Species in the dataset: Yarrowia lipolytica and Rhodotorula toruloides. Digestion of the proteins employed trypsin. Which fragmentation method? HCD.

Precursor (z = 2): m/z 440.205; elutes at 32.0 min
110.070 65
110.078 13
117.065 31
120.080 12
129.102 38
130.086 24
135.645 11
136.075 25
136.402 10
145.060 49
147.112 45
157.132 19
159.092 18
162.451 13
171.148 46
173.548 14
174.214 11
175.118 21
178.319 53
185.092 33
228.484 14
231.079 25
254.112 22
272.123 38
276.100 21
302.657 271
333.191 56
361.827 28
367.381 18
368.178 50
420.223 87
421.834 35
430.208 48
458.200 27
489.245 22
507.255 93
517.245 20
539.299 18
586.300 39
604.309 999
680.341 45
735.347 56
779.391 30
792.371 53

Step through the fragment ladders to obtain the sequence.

Precursor m/z 440.205 at 2+ works out to 878.395 Da neutral mass.

y ladder as read from the C-terminus, with water plus a proton (19.018) as the base:
y1 147.112: +128.094 = K
y2 333.191: +186.079 = W
y3 420.223: +87.032 = S
y4 507.255: +87.032 = S
y5 604.309: +97.054 = P
y6 735.347: +131.038 = M
y7 792.371: +57.024 = G
Step from the last y ion to MH+: 87.03 = S

b ions: N-terminus first, starting mass one proton (1.007):
b2 145.060: +144.053 = a gap (could be G + S, in either order)
b3 276.100: +131.040 = M

The peptide that matches is SGMPSSWK, with a calculated mass of 878.396 Da.

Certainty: 99%
Matched peaks: 117.065 a2+; 129.102 y1-H2O+; 130.086 y1-NH3+; 145.060 b2+; 147.112 y1+; 159.092 imm W; 185.092 int PS; 254.112 int PSS-H2O; 272.123 int PSS; 276.100 b3+; 302.657 y5++; 333.191 y2+; 368.178 y6++; 420.223 y3+; 458.200 int PSSW; 489.245 y4-H2O+; 507.255 y4+; 586.300 y5-H2O+; 604.309 y5+; 735.347 y6+; 792.371 y7+